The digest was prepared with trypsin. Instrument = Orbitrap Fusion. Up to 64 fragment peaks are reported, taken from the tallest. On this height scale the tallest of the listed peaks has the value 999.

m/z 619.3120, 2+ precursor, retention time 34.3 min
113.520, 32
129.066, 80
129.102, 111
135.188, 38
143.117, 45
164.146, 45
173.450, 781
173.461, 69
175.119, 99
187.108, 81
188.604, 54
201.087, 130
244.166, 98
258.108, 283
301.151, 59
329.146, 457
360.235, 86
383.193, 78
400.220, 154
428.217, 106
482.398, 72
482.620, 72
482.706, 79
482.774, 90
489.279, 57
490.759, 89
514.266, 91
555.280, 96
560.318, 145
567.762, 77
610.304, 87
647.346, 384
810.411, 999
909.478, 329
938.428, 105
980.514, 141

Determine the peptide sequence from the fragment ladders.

From precursor m/z 619.3120 and charge 2+, the neutral mass comes to 1236.609 Da.

Reading the y ions from the C-terminus, with water plus a proton (19.018) as the start:
y1 175.119: +156.101 = R
y3 360.235: +185.116 = a gap (could be G + K, in either order)
y4 489.279: +129.044 = E
y5 560.318: +71.039 = A
y6 647.346: +87.028 = S
y7 810.411: +163.065 = Y
y8 909.478: +99.067 = V
y9 980.514: +71.036 = A
From the last y ion up to MH+: 257.10 = a gap (could be A + W, or E + Q, in either order)

In the b series, reading runs from the N-terminus and begins at a proton (1.007):
b ion 129.066: +128.059 = a gap (could be Q, or A + G, in either order)
b ion 258.108: +129.042 = E
b ion 329.146: +71.038 = A
b ion 428.217: +99.071 = V

Together the steps give [128.059 Da]EAVYSAE[185.116 Da]R, with each open stretch written as its mass.

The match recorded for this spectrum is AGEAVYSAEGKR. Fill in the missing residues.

- AG: calculated 128.059, observed 128.059
- GK: calculated 185.116, observed 185.116
The whole peptide comes to 1236.610 Da, against 1236.609 measured.

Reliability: almost certain, 99%
Peak labels: y1 at 175.119, y3 at 360.235, y4 at 489.279, y5 at 560.318, y6 at 647.346, y7 at 810.411, y8 at 909.478, y9 at 980.514, y9^2 at 490.759, y10^2 at 555.280, b2 at 129.066, b3 at 258.108, b4 at 329.146, b5 at 428.217, a4 at 301.151, a5 at 400.220, p-H2O^2 at 610.304, internal-EA at 201.087